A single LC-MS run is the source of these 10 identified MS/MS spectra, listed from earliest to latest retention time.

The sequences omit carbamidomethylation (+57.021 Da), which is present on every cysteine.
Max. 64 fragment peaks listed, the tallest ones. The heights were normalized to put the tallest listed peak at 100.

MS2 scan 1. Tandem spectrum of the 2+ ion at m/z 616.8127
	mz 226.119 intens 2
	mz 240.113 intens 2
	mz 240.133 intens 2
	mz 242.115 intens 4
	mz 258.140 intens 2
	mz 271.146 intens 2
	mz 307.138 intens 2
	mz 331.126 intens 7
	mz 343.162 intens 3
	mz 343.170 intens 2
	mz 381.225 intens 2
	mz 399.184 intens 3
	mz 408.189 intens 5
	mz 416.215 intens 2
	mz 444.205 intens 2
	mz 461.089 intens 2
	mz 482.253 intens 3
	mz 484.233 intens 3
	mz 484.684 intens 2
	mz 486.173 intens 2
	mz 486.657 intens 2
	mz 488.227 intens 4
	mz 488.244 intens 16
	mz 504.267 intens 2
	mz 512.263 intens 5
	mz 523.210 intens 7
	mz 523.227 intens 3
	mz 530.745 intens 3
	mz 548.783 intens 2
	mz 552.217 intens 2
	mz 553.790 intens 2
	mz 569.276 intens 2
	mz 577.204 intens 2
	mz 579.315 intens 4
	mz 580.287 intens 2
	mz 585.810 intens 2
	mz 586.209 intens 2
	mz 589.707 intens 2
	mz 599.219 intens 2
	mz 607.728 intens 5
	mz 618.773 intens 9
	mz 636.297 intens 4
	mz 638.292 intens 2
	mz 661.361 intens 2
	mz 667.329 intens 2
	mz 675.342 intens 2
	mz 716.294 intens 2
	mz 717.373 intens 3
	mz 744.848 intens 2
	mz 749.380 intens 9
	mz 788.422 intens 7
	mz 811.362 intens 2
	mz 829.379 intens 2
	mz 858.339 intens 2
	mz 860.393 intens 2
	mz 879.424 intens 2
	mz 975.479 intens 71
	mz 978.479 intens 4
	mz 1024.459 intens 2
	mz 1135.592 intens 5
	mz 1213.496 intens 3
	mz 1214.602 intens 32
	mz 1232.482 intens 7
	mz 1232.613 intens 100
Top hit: EKPELLDTCK
ID confidence: confident
Mods: only the fixed ones
Precursor mass error: -0.8 ppm
Protein: Arginine--tRNA ligase (argS, B2UPU8)
Position in protein: 206-215
Species: Akkermansia muciniphila
Neutral mass: 1231.611 Da
Residues the ladder does not order: E1-K2, P3-E4, C9-K10
Explained peaks: b2-H2O at 240.133 | b2 at 258.140 | y2 at 307.138 | y3 at 408.189 | b4 at 484.233 | y8^2+ at 488.244 | y4 at 523.210 | b5-H2O at 579.315 | b5-NH3 at 580.287 | y5 at 636.297 | y6 at 749.380 | y8 at 975.479 | parent at 1232.613

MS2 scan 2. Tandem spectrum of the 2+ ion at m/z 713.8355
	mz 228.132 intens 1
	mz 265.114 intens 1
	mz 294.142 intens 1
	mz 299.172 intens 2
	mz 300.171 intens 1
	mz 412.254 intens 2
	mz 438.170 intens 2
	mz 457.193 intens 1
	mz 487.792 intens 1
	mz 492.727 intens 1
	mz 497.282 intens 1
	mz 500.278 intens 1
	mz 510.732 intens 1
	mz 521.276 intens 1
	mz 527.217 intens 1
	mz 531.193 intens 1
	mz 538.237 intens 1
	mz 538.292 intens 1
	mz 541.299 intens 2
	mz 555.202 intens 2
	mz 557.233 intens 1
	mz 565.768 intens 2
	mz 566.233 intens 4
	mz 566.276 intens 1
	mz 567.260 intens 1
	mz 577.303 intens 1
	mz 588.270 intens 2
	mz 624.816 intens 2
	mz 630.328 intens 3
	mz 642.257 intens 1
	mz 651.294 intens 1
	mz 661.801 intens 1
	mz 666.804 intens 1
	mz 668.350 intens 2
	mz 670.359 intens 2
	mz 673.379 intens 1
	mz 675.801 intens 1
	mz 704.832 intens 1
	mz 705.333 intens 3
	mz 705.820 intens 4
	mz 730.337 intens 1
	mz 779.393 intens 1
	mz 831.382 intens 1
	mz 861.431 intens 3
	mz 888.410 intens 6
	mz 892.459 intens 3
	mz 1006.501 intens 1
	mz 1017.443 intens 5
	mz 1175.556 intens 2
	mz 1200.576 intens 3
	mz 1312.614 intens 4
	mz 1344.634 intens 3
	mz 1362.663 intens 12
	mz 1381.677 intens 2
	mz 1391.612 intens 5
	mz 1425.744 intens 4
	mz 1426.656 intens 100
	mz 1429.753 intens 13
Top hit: NHGEQPLDELM(+15.99)K
ID confidence: fairly confident
Mods: oxidation on M11
Precursor mass error: +0.4 ppm
Protein: XRE family transcriptional regulator (Amuc_0572, B2UPD2)
Position in protein: 11-22
Species: Akkermansia muciniphila
Neutral mass: 1425.656 Da
Residues the ladder does not order: G3-E4, P6-L7, D8-L10, M11-K12
Explained peaks: y2 at 294.142 | b4 at 438.170 | a5 at 538.237 | b5 at 566.233 | b10^2+ at 567.260 | y5 at 651.294 | parent-H2O^2+ at 704.832 | y7 at 861.431 | y10 at 1175.556 | y11 at 1312.614 | parent at 1426.656
Probable co-eluting peptide: NIAIEGTNDAANPK [z=2] - b2 at 228.132 | b3 at 299.172 | b4 at 412.254 | y5 at 500.278 | y12 at 1200.576

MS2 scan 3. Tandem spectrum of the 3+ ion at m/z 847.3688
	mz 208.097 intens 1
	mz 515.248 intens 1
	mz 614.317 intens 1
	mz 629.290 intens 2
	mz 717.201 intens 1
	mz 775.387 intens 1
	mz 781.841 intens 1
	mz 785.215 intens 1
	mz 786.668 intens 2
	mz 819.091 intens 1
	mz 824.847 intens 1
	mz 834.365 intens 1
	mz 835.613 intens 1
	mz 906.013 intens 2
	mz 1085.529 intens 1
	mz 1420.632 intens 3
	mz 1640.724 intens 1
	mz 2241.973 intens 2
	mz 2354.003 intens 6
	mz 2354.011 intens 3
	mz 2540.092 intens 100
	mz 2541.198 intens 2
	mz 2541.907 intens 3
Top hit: GDKDVDYVVEHYGYGEDHQFPA
ID confidence: fairly confident
Mods: none
Precursor mass error: -3.2 ppm
Protein: Tryptophan synthase beta chain (trpB, B2UM74)
Position in protein: 386-407
Species: Akkermansia muciniphila
Neutral mass: 2539.085 Da
Residues the ladder does not order: G1-V5, D6-V8, V9-H11, G13-Y14, G15-F20, P21-A22
Explained peaks: b5 at 515.248 | b11^2+ at 629.290 | y14^2+ at 824.847 | b12 at 1420.632 | b14 at 1640.724 | b20 at 2354.003 | parent at 2540.092

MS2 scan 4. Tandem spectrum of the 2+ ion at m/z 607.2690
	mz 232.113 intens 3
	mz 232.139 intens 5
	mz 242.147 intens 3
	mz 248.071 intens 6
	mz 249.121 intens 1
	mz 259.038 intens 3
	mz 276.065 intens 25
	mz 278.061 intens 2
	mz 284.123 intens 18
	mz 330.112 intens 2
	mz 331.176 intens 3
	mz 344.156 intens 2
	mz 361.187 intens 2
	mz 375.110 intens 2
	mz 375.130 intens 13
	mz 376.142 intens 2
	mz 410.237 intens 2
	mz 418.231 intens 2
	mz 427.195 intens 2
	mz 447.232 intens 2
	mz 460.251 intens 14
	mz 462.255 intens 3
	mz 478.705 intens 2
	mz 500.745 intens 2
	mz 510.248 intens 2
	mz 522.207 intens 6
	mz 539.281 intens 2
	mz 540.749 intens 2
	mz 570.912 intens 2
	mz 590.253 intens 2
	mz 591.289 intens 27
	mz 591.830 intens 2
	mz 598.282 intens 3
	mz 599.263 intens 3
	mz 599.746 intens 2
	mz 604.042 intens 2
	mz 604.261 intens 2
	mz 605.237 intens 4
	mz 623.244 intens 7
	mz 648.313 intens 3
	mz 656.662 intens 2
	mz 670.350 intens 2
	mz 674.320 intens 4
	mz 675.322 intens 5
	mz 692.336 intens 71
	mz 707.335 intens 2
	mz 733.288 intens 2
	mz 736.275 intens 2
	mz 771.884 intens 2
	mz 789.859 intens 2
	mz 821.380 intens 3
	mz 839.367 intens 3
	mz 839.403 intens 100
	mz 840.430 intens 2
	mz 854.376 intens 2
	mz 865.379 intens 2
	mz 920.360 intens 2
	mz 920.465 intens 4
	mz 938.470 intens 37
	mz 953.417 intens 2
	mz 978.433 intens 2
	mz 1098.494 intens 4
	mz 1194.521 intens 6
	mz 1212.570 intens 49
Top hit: DCVFTMVEGR
ID confidence: confident
Mods: only the fixed ones
Precursor mass error: -2.7 ppm
Protein: Amidohydrolase (Amuc_1688, B2UM62)
Position in protein: 400-409
Species: Akkermansia muciniphila
Neutral mass: 1212.523 Da
Residues the ladder does not order: G9-R10
Explained peaks: y2 at 232.139 | a2 at 248.071 | internal FT at 249.121 | b2 at 276.065 | y3-NH3 at 344.156 | y3 at 361.187 | b3 at 375.130 | y4 at 460.251 | b4 at 522.207 | y9-H2O^2+ at 540.749 | y5 at 591.289 | b5-H2O at 605.237 | b5 at 623.244 | y6-H2O at 674.320 | y6-NH3 at 675.322 | y6 at 692.336 | b6-H2O at 736.275 | y7-H2O at 821.380 | y7 at 839.403 | y8-H2O at 920.465 | y8 at 938.470 | y9 at 1098.494

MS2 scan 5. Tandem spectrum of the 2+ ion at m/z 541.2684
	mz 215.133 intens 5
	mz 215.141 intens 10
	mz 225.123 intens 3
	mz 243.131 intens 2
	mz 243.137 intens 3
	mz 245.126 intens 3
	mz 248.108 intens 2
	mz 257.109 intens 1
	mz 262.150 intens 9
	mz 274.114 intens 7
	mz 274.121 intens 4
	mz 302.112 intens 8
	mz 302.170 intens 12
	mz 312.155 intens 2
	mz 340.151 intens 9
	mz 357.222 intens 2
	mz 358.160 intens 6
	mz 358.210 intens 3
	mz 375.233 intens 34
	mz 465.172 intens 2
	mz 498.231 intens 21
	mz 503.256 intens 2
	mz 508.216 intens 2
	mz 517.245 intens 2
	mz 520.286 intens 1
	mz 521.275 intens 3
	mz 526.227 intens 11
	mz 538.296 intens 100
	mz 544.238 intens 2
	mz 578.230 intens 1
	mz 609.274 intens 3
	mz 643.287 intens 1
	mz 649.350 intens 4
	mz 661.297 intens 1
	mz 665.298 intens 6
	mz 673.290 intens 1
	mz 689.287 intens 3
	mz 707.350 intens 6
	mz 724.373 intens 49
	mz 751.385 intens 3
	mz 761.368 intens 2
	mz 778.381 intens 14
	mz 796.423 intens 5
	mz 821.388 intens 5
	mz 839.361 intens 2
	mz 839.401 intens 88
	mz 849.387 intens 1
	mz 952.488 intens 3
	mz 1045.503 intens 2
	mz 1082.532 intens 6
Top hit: EIDWYLSR
ID confidence: confident
Mods: none
Precursor mass error: -1.6 ppm
Protein: Aminoglycoside phosphotransferase domain-containing protein (Amuc_0030, B2UL88)
Position in protein: 187-194
Species: Akkermansia muciniphila
Neutral mass: 1080.522 Da
Residues the ladder does not order: S7-R8
Explained peaks: a2 at 215.141 | b2-H2O at 225.123 | b2 at 243.131 | y2-NH3 at 245.126 | y2 at 262.150 | internal DW at 302.112 | b3-H2O at 340.151 | y3-H2O at 357.222 | b3 at 358.160 | y3-NH3 at 358.210 | y3 at 375.233 | internal DWY at 465.172 | y4-H2O at 520.286 | y4-NH3 at 521.275 | b4-H2O at 526.227 | y4 at 538.296 | b4 at 544.238 | b5-H2O at 689.287 | y5-NH3 at 707.350 | y5 at 724.373 | y6-H2O at 821.388 | y6 at 839.401 | y7 at 952.488

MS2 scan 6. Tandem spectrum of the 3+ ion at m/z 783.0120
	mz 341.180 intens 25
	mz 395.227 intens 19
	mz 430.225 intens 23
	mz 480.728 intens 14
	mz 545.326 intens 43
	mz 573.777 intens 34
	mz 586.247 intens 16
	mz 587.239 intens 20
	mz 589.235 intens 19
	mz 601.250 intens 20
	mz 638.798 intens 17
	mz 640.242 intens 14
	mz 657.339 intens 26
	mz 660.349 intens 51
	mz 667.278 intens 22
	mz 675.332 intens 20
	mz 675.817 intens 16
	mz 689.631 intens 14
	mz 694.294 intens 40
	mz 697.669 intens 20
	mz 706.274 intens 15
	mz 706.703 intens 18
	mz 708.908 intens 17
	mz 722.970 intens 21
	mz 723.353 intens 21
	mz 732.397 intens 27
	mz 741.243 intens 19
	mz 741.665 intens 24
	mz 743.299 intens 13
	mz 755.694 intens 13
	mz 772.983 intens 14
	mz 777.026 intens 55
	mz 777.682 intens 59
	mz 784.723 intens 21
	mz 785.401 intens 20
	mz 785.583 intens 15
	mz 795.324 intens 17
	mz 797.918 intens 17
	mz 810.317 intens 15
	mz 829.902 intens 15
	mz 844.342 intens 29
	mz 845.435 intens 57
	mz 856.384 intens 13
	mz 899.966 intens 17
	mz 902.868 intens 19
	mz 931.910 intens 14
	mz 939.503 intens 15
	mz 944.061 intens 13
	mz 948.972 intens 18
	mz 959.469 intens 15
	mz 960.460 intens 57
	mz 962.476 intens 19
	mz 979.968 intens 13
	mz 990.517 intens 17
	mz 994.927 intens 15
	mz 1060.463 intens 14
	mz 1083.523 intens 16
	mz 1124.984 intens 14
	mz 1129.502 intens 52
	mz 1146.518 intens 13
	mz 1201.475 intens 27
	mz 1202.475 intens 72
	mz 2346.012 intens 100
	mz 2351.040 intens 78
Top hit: VENEHDWSGFWDNADGEVLK
ID confidence: fairly confident
Mods: none
Precursor mass error: -2.0 ppm
Protein: Peptidase C39-like domain-containing protein (Amuc_0690, B2UPZ2)
Position in protein: 310-329
Species: Akkermansia muciniphila
Neutral mass: 2346.014 Da
Residues the ladder does not order: V1-S8, G9-F10, N13-A14, G16-K20
Explained peaks: y9^2+ at 480.728 | y5 at 545.326 | y10^2+ at 573.777 | b10^2+ at 601.250 | y11-NH3^2+ at 638.798 | y6 at 660.349 | y12^2+ at 675.817 | b11^2+ at 694.294 | b6-H2O at 706.274 | b12-NH3^2+ at 743.299 | b14^2+ at 844.342 | y8 at 845.435 | y9 at 960.460 | y10-NH3 at 1129.502 | b10 at 1201.475

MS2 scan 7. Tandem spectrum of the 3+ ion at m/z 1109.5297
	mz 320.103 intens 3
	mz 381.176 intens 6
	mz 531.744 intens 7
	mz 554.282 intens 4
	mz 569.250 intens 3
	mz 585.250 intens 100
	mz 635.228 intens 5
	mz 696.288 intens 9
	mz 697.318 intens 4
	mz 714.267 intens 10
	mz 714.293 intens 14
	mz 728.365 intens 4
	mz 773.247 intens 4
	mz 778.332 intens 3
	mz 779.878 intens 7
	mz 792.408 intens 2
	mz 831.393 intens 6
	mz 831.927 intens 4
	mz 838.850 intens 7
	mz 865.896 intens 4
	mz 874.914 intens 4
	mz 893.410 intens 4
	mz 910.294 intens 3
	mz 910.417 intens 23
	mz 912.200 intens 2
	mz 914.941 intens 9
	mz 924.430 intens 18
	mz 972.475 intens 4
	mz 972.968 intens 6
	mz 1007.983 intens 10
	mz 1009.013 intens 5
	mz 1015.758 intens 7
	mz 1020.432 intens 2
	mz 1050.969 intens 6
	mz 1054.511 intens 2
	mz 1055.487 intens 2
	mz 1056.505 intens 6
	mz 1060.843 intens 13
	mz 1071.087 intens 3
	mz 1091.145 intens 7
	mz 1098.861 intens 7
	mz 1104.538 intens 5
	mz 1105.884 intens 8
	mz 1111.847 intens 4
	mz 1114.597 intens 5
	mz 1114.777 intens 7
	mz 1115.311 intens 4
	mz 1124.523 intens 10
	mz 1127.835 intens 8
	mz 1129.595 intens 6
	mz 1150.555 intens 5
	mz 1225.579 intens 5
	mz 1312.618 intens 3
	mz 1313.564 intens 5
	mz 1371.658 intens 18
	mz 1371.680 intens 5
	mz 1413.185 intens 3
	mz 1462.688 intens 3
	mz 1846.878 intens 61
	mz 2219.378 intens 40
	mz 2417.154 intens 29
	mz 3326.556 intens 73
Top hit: YPEIMRPNSQQAASSSVPAPFGTPVEPPADGE
ID confidence: fairly confident
Mods: none
Precursor mass error: +3.3 ppm
Protein: Uncharacterized protein (Amuc_1102, B2UR43)
Position in protein: 207-238
Species: Akkermansia muciniphila
Neutral mass: 3325.567 Da
Residues the ladder does not order: Y1-V17, F21-T23, P24-V25, P27-A29, D30-E32
Explained peaks: y3 at 320.103 | internal PPAD at 381.176 | y6 at 585.250 | y7-H2O at 696.288 | y7 at 714.293 | b16-NH3^2+ at 865.896 | y9 at 910.417 | b17-H2O^2+ at 914.941 | b18^2+ at 972.475 | b18^2+ isotope at 972.968 | b19^2+ at 1007.983 | b20^2+ at 1056.505 | y13 at 1312.618 | b26^2+ at 1371.658 | y15-H2O at 1462.688 | b17 at 1846.878 | b23 at 2417.154 | parent at 3326.556

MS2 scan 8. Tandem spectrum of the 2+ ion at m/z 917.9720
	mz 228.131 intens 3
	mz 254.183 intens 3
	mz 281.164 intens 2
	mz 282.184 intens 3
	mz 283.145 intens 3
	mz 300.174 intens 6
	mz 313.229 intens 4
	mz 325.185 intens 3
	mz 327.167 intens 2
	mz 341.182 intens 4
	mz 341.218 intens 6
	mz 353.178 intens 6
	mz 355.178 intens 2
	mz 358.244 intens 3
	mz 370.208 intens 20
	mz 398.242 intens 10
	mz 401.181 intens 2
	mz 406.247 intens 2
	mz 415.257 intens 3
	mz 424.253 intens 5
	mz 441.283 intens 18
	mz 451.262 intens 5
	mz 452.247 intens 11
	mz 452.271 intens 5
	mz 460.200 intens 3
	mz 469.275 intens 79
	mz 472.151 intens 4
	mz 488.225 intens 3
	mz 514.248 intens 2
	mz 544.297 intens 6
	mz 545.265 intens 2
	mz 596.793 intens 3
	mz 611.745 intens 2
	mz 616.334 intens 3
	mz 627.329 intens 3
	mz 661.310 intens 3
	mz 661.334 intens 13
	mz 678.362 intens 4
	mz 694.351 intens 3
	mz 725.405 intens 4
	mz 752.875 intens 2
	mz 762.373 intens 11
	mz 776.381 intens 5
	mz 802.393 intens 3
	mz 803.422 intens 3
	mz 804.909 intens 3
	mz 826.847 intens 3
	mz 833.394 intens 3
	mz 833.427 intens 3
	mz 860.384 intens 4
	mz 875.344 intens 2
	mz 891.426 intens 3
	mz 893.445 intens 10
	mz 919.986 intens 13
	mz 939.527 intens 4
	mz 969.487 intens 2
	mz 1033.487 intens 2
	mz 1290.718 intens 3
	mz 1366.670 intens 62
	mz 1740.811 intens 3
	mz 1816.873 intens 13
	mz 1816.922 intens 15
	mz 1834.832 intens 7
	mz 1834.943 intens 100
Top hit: QVAAVPGTAFGASGEGFLR
ID confidence: fairly confident
Mods: none
Precursor mass error: -4.3 ppm
Protein: Aminotransferase (Amuc_1771, B2UMN3)
Position in protein: 348-366
Species: Akkermansia muciniphila
Neutral mass: 1833.929 Da
Residues the ladder does not order: Q1-V2, P6-F10, G11-R19
Explained peaks: b2 at 228.131 | internal AVPG at 325.185 | internal PGTA at 327.167 | internal VAAV at 341.218 | b4-NH3 at 353.178 | b4 at 370.208 | a5 at 441.283 | b5-H2O at 451.262 | b5-NH3 at 452.247 | b5 at 469.275 | y6-NH3 at 661.334 | y9 at 893.445 | y14 at 1366.670 | parent at 1834.943

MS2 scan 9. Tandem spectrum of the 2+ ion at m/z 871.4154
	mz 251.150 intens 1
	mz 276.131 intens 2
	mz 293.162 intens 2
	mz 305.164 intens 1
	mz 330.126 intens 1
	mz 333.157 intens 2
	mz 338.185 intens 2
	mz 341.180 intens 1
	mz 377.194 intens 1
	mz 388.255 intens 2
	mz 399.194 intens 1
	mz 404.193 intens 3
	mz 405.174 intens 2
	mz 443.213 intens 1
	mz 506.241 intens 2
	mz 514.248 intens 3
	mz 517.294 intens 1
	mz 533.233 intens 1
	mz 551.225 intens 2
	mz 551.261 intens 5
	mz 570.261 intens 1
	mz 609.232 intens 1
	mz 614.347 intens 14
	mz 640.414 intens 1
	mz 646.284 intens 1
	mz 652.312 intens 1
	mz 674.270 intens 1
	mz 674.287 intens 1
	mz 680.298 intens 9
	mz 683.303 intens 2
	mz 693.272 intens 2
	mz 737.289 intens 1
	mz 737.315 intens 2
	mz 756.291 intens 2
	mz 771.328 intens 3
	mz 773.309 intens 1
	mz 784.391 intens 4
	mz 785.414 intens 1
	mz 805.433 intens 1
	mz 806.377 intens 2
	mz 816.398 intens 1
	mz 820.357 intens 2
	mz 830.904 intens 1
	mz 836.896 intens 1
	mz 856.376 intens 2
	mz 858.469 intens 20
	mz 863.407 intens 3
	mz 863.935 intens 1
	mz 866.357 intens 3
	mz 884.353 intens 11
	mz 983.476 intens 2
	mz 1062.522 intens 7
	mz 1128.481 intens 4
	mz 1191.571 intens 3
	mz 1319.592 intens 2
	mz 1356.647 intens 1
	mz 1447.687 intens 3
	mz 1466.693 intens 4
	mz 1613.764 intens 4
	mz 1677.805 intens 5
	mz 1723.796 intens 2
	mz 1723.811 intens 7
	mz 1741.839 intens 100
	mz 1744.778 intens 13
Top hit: AGFQFEGM(+15.99)PFPEQLK
ID confidence: confident
Mods: oxidation on M8
Precursor mass error: -1.1 ppm
Protein: ROK family protein (Amuc_0590, B2UPF0)
Position in protein: 349-363
Species: Akkermansia muciniphila
Neutral mass: 1740.816 Da
Residues the ladder does not order: A1-G2, P9-F10, Q13-K15
Explained peaks: b3 at 276.131 | internal GFQ at 333.157 | y3 at 388.255 | b4 at 404.193 | internal QFE at 405.174 | y4 at 517.294 | b5 at 551.261 | y5 at 614.347 | b6 at 680.298 | b7 at 737.315 | b8-CH4SO at 820.357 | y7 at 858.469 | b8-H2O at 866.357 | b8 at 884.353 | y9 at 1062.522 | b10 at 1128.481 | y10 at 1191.571 | y12 at 1466.693 | y13 at 1613.764

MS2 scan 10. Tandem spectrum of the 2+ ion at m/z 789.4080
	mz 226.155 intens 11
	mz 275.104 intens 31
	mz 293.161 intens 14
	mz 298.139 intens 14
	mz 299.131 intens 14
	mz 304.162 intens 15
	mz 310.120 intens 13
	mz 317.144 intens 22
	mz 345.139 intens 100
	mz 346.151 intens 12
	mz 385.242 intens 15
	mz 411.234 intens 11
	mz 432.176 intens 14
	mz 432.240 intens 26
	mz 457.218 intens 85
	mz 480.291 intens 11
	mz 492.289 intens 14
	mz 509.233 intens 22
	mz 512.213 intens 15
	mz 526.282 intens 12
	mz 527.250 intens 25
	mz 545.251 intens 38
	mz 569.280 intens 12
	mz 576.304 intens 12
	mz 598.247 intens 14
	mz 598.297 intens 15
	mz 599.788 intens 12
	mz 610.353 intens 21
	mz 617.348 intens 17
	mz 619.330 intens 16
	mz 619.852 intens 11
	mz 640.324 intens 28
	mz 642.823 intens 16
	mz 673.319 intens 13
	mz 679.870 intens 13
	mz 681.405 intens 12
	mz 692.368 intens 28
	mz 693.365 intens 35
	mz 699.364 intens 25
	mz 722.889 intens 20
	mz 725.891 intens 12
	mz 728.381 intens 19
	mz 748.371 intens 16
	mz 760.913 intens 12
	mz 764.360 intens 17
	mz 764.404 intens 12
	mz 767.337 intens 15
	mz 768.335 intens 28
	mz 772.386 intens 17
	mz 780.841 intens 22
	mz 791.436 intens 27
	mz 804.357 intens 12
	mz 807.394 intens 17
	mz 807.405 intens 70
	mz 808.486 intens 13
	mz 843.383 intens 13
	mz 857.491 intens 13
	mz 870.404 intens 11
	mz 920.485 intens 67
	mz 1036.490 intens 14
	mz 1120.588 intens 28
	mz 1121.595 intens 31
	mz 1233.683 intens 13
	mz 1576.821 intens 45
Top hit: SDAAISLIDFQLER
ID confidence: confident
Mods: none
Precursor mass error: -5.2 ppm
Protein: DNA polymerase III, delta subunit (Amuc_0811, B2UQA9)
Position in protein: 258-271
Species: Akkermansia muciniphila
Neutral mass: 1576.801 Da
Residues the ladder does not order: S1-A4, F10-L12, E13-R14
Explained peaks: y2 at 304.162 | a4 at 317.144 | b4 at 345.139 | internal AISL at 385.242 | b6-H2O at 527.250 | b6 at 545.251 | y10^2+ at 617.348 | b7-H2O at 640.324 | y12-NH3^2+ at 679.870 | y5 at 692.368 | y6 at 807.394 | y7 at 920.485 | y9 at 1120.588 | y9 isotope at 1121.595 | y10 at 1233.683

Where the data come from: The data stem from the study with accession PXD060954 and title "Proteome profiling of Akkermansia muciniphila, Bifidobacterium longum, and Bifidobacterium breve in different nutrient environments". Species: Akkermansia muciniphila ATCC BAA-835. The sample: strain: ATCC BAA-835; treatment: monoculture; medium: BHI base medium; material: cell pellet; time: 24 h. The protein sample was treated with trypsin for digestion. MS instrument: timsTOF Pro.